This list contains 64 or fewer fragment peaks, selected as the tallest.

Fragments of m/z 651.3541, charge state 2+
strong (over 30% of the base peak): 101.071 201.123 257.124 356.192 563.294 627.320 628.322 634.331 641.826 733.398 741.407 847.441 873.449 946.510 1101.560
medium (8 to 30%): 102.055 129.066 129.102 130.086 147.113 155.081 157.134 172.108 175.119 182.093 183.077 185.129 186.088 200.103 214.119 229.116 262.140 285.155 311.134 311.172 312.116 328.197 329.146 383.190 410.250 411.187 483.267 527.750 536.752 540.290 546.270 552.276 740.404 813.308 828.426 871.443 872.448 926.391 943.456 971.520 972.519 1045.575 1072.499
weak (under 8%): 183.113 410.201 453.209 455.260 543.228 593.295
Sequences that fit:
* AGQVVNVAPGYAR	0.99
PTMs: none
Matched intensity: 44%
Measured neutral mass: 1300.694 Da
Residues whose order the peaks leave open: A1-G2, P9-A12
Fragment ions:
* 101.071 = a2
* 129.066 = b2
* 155.081 = int. PG
* 175.119 = y1
* 186.088 = int. GQ
* 214.119 = int. VN
* 257.124 = b3
* 285.155 = int. GQV
* 328.197 = a4
* 356.192 = b4
* 455.260 = b5
* 546.270 = y5-NH3
* 552.276 = b6-NH3
* 563.294 = y5
* 634.331 = y6
* 733.398 = y7
* 847.441 = y8
* 946.510 = y9
* 1045.575 = y10
Probable second peptide in the scan: QAEVMISGPGPGR (2+), giving b2 200.103, b3 329.146, y5 483.267, y6 540.290, y7 627.320, y8 740.404, y9 871.443

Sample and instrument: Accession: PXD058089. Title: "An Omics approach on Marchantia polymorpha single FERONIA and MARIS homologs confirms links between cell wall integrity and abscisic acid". The sample was prepared from Marchantia polymorpha. Sample conditions: run type: fraction series; material: thallus with rhizoids; pooled conditions: Tak-1, Tak-2, Mpfer-1, Mpmri-1; extract: strong cation exchange fractionation; fraction: SCX fraction 5. The protein sample was treated with trypsin for digestion. Mass spectrometer: Q Exactive Plus. Fragmentation method: HCD.